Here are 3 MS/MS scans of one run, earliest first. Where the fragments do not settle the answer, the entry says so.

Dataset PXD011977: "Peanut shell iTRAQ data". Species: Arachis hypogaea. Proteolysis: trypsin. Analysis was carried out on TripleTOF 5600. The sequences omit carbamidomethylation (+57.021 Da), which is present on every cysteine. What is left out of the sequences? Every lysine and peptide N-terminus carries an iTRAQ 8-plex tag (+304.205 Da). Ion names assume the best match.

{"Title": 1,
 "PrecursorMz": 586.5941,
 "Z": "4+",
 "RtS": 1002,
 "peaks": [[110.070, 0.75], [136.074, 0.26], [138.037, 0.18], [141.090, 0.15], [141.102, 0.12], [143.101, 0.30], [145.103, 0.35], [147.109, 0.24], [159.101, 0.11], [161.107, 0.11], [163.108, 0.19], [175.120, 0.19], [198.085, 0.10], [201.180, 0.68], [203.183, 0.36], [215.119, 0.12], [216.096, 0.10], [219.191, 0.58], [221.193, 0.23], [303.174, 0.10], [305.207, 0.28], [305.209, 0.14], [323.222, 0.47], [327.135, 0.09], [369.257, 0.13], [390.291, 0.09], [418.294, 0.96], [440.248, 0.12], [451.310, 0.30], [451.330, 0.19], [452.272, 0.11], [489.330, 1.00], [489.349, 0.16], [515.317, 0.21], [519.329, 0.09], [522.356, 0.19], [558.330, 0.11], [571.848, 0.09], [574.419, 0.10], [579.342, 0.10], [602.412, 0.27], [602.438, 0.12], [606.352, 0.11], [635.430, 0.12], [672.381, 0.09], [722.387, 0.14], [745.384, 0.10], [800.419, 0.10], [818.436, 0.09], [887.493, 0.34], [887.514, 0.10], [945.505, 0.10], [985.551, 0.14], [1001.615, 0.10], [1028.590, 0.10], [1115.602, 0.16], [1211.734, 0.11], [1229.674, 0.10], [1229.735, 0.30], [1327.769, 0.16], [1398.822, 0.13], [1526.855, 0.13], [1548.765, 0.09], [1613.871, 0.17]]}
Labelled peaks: none
What it could be: no confident match

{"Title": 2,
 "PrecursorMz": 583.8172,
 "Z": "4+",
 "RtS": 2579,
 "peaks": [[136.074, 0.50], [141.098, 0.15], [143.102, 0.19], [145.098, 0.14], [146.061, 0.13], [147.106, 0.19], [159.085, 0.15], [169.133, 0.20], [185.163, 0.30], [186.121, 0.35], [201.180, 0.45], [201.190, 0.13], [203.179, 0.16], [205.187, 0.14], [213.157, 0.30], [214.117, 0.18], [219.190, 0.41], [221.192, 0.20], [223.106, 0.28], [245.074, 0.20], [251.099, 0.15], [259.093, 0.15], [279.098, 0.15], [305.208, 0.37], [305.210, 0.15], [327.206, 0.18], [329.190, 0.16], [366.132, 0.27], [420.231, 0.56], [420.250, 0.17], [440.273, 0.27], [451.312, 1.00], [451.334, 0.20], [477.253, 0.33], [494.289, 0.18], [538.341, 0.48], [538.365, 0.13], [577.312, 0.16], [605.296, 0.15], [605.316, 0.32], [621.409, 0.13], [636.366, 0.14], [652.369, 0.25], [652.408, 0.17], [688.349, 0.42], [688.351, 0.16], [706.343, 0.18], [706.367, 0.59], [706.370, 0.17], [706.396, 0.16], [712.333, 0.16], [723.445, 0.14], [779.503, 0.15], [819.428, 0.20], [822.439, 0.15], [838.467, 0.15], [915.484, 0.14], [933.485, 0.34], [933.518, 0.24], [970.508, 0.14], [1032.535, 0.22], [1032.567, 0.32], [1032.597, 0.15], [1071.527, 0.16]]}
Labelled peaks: 451.312 y(1) +K; 636.366 y(9)(2+); 933.485 b(5); 915.484 b(5)-18; 305.210 intact tag
What it could be:
1) RSCPQAGRPTHTGGNK, very low

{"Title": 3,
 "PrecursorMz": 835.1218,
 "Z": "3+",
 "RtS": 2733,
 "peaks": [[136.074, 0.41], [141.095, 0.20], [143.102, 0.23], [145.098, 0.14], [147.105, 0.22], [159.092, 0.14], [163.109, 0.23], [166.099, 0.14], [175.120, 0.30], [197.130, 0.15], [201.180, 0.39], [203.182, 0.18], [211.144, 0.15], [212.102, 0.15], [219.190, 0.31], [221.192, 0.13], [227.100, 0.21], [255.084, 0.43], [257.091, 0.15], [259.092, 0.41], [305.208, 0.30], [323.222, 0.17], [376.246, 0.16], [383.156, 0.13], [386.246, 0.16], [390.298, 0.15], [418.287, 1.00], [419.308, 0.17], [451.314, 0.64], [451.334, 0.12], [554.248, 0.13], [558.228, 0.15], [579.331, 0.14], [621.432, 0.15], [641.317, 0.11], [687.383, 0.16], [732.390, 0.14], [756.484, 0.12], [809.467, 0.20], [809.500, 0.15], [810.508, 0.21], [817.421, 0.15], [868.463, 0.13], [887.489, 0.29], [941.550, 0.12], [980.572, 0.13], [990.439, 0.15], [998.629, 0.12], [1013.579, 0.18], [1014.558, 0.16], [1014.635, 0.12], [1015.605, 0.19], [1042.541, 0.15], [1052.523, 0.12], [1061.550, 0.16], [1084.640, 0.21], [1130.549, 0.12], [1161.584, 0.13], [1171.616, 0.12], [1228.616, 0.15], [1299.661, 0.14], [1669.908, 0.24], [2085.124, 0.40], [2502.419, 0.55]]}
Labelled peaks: none
What it could be: none found